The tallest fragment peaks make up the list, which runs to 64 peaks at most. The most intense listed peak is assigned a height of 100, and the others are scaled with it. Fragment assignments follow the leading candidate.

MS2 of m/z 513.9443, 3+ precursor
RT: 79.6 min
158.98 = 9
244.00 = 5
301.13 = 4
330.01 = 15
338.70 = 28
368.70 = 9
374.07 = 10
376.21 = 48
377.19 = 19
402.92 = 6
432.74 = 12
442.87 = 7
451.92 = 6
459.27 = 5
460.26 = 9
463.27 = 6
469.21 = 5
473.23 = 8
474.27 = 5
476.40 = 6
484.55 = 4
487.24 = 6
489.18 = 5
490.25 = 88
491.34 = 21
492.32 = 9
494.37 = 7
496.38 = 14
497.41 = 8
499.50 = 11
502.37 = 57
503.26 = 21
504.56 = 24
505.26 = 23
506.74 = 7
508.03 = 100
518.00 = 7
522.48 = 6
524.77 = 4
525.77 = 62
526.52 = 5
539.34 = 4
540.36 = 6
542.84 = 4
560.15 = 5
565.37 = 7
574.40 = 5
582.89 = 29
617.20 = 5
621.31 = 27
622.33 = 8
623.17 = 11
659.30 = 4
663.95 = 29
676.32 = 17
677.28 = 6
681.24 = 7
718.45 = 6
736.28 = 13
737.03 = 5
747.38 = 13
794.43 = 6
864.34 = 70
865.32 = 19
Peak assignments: precursor-H2O^3 = 508.03 | y2 = 490.25 | b5 = 864.34 | b6^2 = 525.77 | y1 = 376.21 | b7^2 = 582.89 | y3^2 = 338.70 | b3 = 621.31 | y2 iso1 = 491.34 | b5 iso1 = 865.32 | y3 = 676.32 | b4 = 736.28 | b5^2 = 432.74 | y5^2 = 460.26 | Imm-W = 158.98 | b4^2 = 368.70 | y2-NH3 = 473.23 | b3 iso1 = 622.33 | y3 iso1 = 677.28 | y3-NH3 = 659.30
Possible sequences: {"[+229.1629]-DYIDQWNK[+229.1629]": 0.99}
Modified residues: a TMT 6/10/11-plex tag on the N-terminus and a TMT 6/10/11-plex tag on K8
Formula: C65[13C]8H108N14[15N]2O20
Theoretical neutral mass: 1538.8135 Da
Precursor mass error: -1.6 ppm
Matched intensity: 58%
Bonds covered: 5 of 7
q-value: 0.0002
Measured neutral mass: 1538.811 Da
Order not shown by the fragments: D1-I3

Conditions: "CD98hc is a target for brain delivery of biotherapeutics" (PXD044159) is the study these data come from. Derived from Homo sapiens. Protein cleavage by trypsin. Run on Orbitrap Fusion, fragmented with CID. Fragment tolerance: 0.5 m/z.